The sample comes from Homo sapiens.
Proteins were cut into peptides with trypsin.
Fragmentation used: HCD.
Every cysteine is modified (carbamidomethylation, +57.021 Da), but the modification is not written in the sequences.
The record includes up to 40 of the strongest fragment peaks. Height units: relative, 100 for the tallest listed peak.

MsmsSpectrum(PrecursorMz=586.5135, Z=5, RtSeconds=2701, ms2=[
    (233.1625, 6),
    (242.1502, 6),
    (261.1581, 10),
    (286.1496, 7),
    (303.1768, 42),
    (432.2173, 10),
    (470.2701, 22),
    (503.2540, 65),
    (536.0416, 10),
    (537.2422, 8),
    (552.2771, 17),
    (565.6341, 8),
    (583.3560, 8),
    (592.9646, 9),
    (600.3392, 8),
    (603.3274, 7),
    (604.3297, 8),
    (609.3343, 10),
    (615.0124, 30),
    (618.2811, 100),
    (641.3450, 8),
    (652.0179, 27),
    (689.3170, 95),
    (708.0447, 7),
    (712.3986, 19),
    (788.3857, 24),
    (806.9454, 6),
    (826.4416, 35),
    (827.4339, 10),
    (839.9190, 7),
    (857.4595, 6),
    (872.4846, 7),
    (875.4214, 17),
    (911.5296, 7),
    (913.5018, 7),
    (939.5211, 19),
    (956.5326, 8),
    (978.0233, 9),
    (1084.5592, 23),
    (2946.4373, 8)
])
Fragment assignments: 303.1768 y2 | 432.2173 y3 | 503.2540 y4 | 618.2811 y5 | 689.3170 y6 | 788.3857 y7 | 875.4214 y8 | 470.2701 b4 | 583.3560 b5 | 712.3986 b6 | 826.4416 b7 | 939.5211 b8 | 913.5018 b15++ | 609.3343 b15+++ | 652.0179 b16+++ | 286.1496 y2-NH3 | 911.5296 a8 | 242.1502 internal LQ
Best candidate: LRAEIENIKKQCQTLQVSVADAEQR via the M+1 peak (0.85)
PTMs: only the fixed ones; Chemical formula: C122H211N39O42S; Intensity explained: 70%; Bond coverage: 14 of 24; Protein's organism: Homo sapiens; Order taken from the database: L1-E4, K9-L15, Q24-R25